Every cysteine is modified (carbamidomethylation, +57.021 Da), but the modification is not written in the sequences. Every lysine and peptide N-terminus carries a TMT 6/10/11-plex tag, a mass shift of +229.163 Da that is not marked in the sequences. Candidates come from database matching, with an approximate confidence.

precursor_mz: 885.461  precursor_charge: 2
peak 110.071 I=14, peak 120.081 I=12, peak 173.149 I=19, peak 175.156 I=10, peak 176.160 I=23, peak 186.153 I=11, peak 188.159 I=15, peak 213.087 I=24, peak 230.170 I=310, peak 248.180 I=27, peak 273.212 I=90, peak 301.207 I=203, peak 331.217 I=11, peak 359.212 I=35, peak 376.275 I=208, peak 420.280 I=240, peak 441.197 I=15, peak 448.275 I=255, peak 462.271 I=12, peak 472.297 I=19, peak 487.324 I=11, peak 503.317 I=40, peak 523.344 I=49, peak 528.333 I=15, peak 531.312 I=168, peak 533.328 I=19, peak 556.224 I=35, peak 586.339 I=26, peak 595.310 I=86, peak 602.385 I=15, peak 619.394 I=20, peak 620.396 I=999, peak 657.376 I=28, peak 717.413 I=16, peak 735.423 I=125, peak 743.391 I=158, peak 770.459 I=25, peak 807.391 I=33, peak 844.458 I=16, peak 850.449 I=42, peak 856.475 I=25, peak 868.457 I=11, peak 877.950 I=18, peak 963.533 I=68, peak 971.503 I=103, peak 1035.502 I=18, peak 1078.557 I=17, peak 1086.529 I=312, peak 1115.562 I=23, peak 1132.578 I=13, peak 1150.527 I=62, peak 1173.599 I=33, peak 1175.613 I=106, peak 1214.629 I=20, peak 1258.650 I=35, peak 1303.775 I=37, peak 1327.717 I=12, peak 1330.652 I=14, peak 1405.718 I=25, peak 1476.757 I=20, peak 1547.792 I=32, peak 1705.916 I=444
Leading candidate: AFM[Oxidation]PDIDDPFK 0.99
PTMs: oxidation on M3; Chemical formula: C76[13C]8H126N14[15N]2O23S; Calculated monoisotopic mass: 1768.9112 Da; Order not shown by the fragments: none
Fragment ions:
imm. F 120.081
int(PD) 213.087
whole tag 230.170
a1 273.212
b1 301.207
y1 376.275
a2 420.280
int(PDID) 441.197
b2 448.275
y2 523.344
b3-CH4SO 531.312
int(PDIDD) 556.224
b3 595.310
y3-H2O 602.385
y3 620.396
y4-H2O 717.413
y4 735.423
b5-CH4SO 743.391
b5 807.391
y5 850.449
b6-CH4SO 856.475
y6 963.533
b7-CH4SO 971.503
b7 1035.502
y7 1078.557
b8-CH4SO 1086.529
b8 1150.527
y8 1175.613
y9-CH4SO 1258.650
b10-CH4SO 1330.652
y10-CH4SO 1405.718

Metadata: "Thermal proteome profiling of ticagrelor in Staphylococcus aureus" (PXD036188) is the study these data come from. Taxon: Staphylococcus aureus. Sample details: tmt mix: ticagrelor doses and temperatures (2D thermal proteome profiling). Enzyme: trypsin. Mass spectrometer used: Q Exactive.